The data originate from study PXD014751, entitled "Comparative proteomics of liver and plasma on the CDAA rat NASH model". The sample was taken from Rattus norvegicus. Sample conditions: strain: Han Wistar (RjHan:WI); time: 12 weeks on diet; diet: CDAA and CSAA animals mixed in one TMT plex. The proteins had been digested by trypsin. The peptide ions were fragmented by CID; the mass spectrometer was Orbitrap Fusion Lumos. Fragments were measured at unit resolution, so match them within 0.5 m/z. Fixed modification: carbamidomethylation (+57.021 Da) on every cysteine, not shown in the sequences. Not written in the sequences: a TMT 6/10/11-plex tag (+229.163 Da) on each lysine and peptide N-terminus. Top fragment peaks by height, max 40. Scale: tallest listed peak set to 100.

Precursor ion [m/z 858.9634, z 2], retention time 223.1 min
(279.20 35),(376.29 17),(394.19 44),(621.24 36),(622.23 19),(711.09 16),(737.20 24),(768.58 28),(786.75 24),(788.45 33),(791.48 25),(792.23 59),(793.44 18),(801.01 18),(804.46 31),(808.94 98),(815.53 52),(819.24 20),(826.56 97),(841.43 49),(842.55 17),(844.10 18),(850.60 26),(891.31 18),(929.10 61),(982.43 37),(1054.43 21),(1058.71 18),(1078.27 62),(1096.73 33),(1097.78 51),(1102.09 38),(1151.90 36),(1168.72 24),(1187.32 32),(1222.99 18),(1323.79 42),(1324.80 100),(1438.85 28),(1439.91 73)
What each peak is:
279.20	y2
394.19	y3
621.24	y6
622.23	y6 isotope
819.24	y8
1096.73	b8
1323.79	b11
1438.85	b12
Putative peptide: VVILDEPTAGVDPY
Certainty: 0.30
Measured neutral mass: 1715.912 Da